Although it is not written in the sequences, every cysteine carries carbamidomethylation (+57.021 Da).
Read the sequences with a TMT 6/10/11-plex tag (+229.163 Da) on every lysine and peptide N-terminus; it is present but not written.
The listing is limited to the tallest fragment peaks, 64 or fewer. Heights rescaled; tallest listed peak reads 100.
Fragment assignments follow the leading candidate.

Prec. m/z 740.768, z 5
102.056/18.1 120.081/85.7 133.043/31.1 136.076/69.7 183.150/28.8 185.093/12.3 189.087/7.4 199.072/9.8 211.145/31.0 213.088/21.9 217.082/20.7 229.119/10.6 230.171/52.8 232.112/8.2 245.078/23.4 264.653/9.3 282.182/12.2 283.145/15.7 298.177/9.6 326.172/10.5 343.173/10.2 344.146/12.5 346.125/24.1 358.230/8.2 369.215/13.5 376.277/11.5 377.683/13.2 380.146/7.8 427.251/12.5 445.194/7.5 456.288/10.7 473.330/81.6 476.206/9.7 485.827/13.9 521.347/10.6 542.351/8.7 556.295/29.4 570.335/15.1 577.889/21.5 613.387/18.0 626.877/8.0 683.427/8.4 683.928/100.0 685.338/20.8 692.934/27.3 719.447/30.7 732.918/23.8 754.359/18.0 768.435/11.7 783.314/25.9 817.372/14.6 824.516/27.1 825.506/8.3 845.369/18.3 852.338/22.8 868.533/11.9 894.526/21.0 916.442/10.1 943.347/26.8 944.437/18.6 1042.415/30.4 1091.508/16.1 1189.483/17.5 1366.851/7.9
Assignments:
102.056	imm(E)
120.081	imm(F)
133.043	imm(C(cam))
136.076	imm(Y)
183.150	PL-CO internal
185.093	SP internal
189.087	TD-CO internal
199.072	TD-H2O internal
211.145	PL internal
213.088	PD internal
217.082	TD internal
229.119	EV internal
230.171	whole tag
245.078	DE internal
282.182	PLA internal
298.177	SPL internal
326.172	PDL internal
344.146	DEV internal
346.125	TDE internal
358.230	b2
369.215	ASPL internal
376.277	y1
380.146	YTD internal
427.251	b3-H3PO4
445.194	TDEV internal
473.330	y2
485.827	y5-H3PO4 2+
521.347	y6-H3PO4 2+
542.351	y3-H3PO4
556.295	b4-H3PO4
570.335	y6 2+
577.889	y7-H3PO4 2+
613.387	y4-H3PO4
626.877	y7 2+
683.928	y9-H3PO4 2+
685.338	b5-H3PO4
719.447	y10-H3PO4 2+
732.918	y9 2+
768.435	y10 2+
783.314	b5
824.516	y12-H3PO4 2+
825.506	PDLAKA internal
845.369	b6-H3PO4
943.347	b6
944.437	b7-H3PO4
1042.415	b7
1091.508	b8-H3PO4
1189.483	b8
1366.851	y9-H3PO4
Peptide: AGS[+79.9663]EECVFYTDEVASPLAPDLAKAS[+79.9663]PK (0.99)
PTMs: phosphorylation on S3 and phosphorylation on S25
Theoretical neutral mass: 3698.7800 Da
Intensity explained: 84%
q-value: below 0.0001
Protein match: Protein MTSS 2 (Mtss2, Q6P9S0)
Neutral mass: 3698.804 Da
Stretches of unproven order: A1-G2, S3-E5, Y9-L17, P19-D20, A22-S25

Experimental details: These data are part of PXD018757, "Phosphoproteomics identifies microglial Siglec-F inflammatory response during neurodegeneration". This one is from Mus musculus. Recorded for this sample: method: TMT labelled, phosphopeptide enrichment, LC-MS/MS. The digest was prepared with trypsin. Fragmentation | HCD.